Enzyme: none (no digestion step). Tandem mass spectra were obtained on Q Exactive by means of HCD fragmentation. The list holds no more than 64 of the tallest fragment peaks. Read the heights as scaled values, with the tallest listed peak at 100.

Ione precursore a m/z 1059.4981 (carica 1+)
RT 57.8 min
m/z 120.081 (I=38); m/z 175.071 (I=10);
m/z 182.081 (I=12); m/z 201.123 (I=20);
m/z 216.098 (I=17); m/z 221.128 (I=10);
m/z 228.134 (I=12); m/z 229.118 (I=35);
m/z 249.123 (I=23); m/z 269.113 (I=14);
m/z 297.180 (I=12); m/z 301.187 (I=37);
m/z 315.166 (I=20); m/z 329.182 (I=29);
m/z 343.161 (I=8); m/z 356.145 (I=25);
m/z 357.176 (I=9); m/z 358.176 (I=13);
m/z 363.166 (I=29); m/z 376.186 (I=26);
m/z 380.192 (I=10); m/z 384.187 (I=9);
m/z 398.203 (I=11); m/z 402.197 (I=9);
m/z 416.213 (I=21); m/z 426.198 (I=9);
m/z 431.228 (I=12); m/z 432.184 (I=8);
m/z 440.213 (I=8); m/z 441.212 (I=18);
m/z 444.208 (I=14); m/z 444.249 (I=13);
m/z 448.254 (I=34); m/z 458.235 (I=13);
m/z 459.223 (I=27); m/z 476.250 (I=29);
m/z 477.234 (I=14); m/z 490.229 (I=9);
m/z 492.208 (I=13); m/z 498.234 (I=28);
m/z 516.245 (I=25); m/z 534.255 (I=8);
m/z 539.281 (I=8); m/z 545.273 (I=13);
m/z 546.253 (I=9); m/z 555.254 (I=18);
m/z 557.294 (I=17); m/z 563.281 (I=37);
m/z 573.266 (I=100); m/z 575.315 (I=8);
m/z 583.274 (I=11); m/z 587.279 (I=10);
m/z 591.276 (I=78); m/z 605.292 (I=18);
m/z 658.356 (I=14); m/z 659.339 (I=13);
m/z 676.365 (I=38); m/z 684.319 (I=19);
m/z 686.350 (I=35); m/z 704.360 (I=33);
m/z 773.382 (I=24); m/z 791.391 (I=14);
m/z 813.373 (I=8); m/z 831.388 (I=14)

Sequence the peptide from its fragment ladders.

The precursor sits at m/z 1059.4981 with charge 1+, so the neutral mass is 1058.491 Da.

y series, C-terminal end first, starting from the mass of water plus a proton (19.018):
y1 182.081: +163.063 = Y
y2 269.113: +87.032 = S
y3 356.145: +87.032 = S
y 583.274: +227.129 = a gap (could be A + R, or L/I + N, or Q + V, in either order)
y 684.319: +101.045 = T
y 831.388: +147.069 = F
The whole peptide (MH+) lies 228.11 above the last y ion, matching a gap (could be D + L/I, or E + V, or M + P, in either order)

b series | from N-terminus | start H+ (1.007):
b2 229.118: +228.111 = a gap (could be D + L/I, or E + V, or M + P, in either order)
b3 376.186: +147.068 = F
b4 477.234: +101.048 = T
b5 534.255: +57.021 = G
b6 591.276: +57.021 = G
b7 704.360: +113.084 = L/I
b8 791.391: +87.031 = S
Interval from the last b ion to the full peptide (MH+ less H2O): 250.10 = a gap (could be C + F, or S + Y, in either order)

Reading, N- to C-terminus: {228.111}FTGGLSSY (unresolved stretches are given as masses). L is written for L/I.

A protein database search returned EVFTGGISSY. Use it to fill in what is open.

Gap 228.111 -> EV (228.111)
The whole peptide comes to 1058.492 Da, against 1058.491 measured.

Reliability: 99%
Assigned peaks:
182.081 → y1
269.113 → y2
356.145 → y3
583.274 → y6
684.319 → y7
831.388 → y8
229.118 → b2
376.186 → b3
477.234 → b4
534.255 → b5
591.276 → b6
704.360 → b7
791.391 → b8
813.373 → y8-H2O
516.245 → b5-H2O
573.266 → b6-H2O
686.350 → b7-H2O
773.382 → b8-H2O
201.123 → a2
563.281 → a6
676.365 → a7
175.071 → internal SS
216.098 → internal TGG
221.128 → internal FT-CO
228.134 → internal GGI
249.123 → internal FT
315.166 → internal GGIS
329.182 → internal TGGI
363.166 → internal FTGG
120.081 → immonium F